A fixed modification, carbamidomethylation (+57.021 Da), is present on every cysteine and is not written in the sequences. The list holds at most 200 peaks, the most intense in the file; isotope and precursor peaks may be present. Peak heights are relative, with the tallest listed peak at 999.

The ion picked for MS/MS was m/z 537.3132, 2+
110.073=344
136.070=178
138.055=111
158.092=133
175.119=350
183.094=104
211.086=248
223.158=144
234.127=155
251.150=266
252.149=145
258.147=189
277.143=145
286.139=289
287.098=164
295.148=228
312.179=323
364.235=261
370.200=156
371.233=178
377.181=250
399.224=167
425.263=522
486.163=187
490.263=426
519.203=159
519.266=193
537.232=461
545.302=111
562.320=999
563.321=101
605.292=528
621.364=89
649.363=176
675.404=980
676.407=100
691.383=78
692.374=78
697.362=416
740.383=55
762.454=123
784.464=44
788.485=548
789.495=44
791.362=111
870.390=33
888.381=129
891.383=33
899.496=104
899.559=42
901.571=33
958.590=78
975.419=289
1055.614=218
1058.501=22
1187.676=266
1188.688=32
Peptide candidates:
- N(+0.98)GILQMIKR, highly likely
Elemental formula: C46H84N14O13S
Bond coverage: 5 of 8
Identified fragments: 175.12 y1; 675.40 y5; 788.49 y6; 901.57 y7; 958.59 y8; 286.14 b3; 399.22 b4; 899.50 b8; 158.09 y1-NH3; 258.15 a3; 371.23 a4; 676.41 y5 iso1; 789.50 y6 iso1

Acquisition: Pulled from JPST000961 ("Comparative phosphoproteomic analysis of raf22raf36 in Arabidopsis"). The sample under study is from Arabidopsis thaliana. The peptides come from proteins digested with trypsin. Acquisition was done on TripleTOF 5600.